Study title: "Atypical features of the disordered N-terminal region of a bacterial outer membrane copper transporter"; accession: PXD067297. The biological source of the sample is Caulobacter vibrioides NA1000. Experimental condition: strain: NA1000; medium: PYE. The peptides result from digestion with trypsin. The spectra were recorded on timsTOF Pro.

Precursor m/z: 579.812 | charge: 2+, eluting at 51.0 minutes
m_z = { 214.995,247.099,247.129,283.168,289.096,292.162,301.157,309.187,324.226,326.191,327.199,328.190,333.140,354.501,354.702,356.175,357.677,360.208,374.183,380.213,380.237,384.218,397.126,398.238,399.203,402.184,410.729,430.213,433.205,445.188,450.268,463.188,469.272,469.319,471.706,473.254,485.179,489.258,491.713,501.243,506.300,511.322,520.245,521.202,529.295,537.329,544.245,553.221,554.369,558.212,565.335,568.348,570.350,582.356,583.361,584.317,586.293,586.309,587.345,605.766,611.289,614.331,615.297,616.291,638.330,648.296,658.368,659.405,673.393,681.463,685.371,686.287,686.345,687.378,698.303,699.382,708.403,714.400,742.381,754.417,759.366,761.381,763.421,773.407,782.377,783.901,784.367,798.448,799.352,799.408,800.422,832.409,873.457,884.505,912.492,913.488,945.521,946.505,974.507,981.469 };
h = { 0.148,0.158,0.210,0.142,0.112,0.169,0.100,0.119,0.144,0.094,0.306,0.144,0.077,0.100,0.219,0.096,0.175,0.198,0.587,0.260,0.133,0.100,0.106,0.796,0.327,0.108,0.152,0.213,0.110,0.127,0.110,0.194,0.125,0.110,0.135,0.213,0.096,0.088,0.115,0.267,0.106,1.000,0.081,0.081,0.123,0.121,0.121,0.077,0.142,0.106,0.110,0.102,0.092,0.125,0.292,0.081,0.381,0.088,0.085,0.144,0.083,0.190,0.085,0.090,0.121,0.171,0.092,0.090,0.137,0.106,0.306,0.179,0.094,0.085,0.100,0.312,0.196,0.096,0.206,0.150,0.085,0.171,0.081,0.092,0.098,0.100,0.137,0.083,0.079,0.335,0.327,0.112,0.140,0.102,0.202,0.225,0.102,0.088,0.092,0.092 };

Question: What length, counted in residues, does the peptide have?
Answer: 11 amino acid residues.

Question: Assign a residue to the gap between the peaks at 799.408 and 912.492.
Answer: Observed difference: 113.084. Matching residue: leucine or isoleucine (L/I). Residue mass: 113.084.

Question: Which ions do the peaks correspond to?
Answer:
247.129 y2
360.208 y3
648.296 y6
761.381 y7
832.409 y8
945.521 y9
327.199 b3
398.238 b4
511.322 b5
582.356 b6
742.381 b7
799.408 b8
912.492 b9
309.187 b3-18
565.335 b6-17
782.377 b8-17
289.096 int. AC[Carbamidomethyl]G
913.488 b9 13C

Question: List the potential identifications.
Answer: NVLAIAC[Carbamidomethyl]GIVE
Match probability: 99%

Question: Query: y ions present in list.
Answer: y2, y3, y6, y7, y8 and y9.

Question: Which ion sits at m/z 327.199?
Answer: That peak, m/z 327.199, is b3: the first 3 residues (NVL), charge 1+.

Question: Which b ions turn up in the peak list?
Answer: b3, b4, b5, b6, b7, b8 and b9.

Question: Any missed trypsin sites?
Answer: Zero.